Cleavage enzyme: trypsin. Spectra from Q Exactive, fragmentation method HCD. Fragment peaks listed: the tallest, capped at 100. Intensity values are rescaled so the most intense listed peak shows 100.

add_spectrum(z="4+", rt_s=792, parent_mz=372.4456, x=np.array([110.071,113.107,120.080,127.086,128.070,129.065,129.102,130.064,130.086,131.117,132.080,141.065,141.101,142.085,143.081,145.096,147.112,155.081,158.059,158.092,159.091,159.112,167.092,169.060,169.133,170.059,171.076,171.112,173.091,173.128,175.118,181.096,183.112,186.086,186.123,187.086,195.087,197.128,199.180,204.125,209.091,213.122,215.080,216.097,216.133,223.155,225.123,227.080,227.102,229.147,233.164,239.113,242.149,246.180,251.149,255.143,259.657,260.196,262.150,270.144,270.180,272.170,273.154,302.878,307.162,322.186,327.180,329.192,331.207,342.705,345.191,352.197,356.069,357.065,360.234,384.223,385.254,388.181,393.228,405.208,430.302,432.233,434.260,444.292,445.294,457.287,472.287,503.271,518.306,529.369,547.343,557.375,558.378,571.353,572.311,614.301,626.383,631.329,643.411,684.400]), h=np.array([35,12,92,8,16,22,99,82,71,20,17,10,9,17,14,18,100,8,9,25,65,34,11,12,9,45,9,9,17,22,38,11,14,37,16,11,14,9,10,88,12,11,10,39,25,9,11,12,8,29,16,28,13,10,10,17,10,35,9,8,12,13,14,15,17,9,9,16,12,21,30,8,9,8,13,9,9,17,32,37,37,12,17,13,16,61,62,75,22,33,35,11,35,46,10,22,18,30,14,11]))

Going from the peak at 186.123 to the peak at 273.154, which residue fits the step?
It works out to 87.031, which fits serine (S) (residue mass 87.032).

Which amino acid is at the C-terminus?
Lysine, K.

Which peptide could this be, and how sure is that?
{"KGSDQWTHISTVK": "99%"}

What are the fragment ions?
immonium H 110.071, y1-H2O 129.102, y1-NH3 130.086, y1 147.112, immonium W 159.091, b2 186.123, y2 246.180, b3-H2O 255.143, b3 273.154, y6 2+ 342.705, y7-H2O 2+ 384.223, b4 388.181, y7 2+ 393.228, y4 434.260, y5 547.343, y6 684.400

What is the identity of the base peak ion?
m/z 147.112 is labelled y1, which refers to the last residue (K), charge 1+.

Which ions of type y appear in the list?
y1, y2, y4, y5, y6 and y7.